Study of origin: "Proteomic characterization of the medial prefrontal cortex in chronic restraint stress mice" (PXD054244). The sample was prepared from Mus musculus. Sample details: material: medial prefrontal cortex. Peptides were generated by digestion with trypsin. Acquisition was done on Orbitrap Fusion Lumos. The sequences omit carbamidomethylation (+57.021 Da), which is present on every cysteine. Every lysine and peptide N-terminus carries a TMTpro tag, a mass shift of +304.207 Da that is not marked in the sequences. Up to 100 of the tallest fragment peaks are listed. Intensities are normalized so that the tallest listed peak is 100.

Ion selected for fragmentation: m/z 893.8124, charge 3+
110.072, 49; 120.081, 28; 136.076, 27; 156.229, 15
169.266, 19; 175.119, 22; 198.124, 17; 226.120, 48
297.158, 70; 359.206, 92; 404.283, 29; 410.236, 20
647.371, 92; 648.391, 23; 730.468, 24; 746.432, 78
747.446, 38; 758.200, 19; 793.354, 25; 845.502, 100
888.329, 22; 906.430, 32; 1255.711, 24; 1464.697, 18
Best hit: VQDVVPQALLDQYLSMTDPSR (confidence 90%)
Formula: C111[13C]7H192N28[15N]2O38S
Calculated mass: 2678.3910 Da
Share of listed intensity explained: 68%
Protein match: Serine/threonine-protein phosphatase 4 regulatory subunit 1 (Ppp4r1, Q8K2V1)
Location: 614-634
Residues whose order the peaks leave open: Q2-D3, P6-Y13, S15-D18, P19-S20
Fragment assignments:
845.502: b5+
647.371: b3+
359.206: y3+
746.432: b4+
297.158: internal PQA
226.120: internal PQ
906.430: y8+
404.283: b1+
136.076: immonium Y
793.354: y7+
175.119: y1+
198.124: internal PQ-CO